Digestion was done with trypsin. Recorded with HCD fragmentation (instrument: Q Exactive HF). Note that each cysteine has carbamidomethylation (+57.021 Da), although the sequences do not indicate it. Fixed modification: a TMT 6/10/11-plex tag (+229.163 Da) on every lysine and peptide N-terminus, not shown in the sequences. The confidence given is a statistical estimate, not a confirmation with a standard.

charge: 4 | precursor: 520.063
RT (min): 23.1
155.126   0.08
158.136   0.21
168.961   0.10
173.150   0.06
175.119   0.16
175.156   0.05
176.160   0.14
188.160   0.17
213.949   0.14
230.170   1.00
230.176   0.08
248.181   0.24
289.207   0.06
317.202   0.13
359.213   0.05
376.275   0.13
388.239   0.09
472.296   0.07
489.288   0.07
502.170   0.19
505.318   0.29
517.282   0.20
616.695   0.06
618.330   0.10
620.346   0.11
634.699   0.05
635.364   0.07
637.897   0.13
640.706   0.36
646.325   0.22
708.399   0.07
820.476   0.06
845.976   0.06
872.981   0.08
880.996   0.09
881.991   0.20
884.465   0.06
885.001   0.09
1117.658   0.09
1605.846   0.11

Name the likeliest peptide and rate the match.
SAEEPKKDEK
Confidence: near certain

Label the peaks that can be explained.
- 230.170: whole tag
- 289.207: a1
- 317.202: b1
- 376.275: y1
- 388.239: b2
- 489.288: a3
- 505.318: y2
- 517.282: b3
- 618.330: a4
- 620.346: y3
- 646.325: b4

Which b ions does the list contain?
b1, b2, b3 and b4.